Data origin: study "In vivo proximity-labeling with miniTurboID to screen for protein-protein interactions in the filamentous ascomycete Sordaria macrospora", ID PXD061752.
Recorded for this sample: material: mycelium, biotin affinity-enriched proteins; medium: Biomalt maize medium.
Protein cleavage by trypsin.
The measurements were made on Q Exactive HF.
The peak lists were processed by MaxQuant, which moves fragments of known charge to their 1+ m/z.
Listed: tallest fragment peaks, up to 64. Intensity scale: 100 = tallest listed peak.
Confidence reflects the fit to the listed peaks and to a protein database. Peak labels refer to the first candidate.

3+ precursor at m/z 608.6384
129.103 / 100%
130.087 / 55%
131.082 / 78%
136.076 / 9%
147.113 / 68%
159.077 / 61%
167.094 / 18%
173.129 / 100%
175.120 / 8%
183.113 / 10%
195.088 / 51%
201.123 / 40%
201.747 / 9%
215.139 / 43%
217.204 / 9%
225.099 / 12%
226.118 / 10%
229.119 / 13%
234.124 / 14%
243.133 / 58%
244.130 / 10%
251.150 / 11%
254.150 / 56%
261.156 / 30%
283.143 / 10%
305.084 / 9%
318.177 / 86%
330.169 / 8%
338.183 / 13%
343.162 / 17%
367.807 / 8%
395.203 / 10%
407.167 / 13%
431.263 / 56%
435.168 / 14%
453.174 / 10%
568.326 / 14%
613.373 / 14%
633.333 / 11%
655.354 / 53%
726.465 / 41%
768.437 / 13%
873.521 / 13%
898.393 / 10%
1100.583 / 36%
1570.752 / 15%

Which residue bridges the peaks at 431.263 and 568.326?
The residue mass of histidine (H) is 137.059, which matches the gap of 137.063.

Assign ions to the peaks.
147.113 [y1 +K]; 261.156 [y2 +N]; 131.082 [y2++]; 318.177 [y3 +G]; 431.263 [y4 +L]; 568.326 [y5 +H]; 655.354 [y6 +S]; 768.437 [y7 +I]; 1100.583 [y11]; 159.077 [b2 +AS]; 129.103 [y1-H2O]; 130.087 [y1-NH3]; 244.130 [y2-NH3]; 254.150 [b3-H2O]; 167.094 [internal-GH-CO]; 173.129 [internal-SI-CO]; 183.113 [internal-SI-H2O]; 195.088 [internal-GH]; 201.123 [internal-SI]; 215.139 [internal-IE-CO]; 225.099 [internal-SH]; 243.133 [internal-IE]; 251.150 [internal-HL]; 330.169 [internal-SIE]; 338.183 [internal-ISH]; 395.203 [internal-SHLG]; 453.174 [internal-EEGH]

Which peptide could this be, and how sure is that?
  ASIEEGHGGAFISHLGNK (prob. 99%)

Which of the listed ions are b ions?
b2.

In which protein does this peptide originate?
Short chain dehydrogenase (SMACR_01191, A0A8S8ZXZ9), residues 252 to 269.

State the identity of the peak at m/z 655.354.
That's y6 at m/z 655.354, in other words the last 6 residues (SHLGNK), charge 1+.

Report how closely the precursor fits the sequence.
Error -1.6 ppm vs. calculated m/z 608.6393.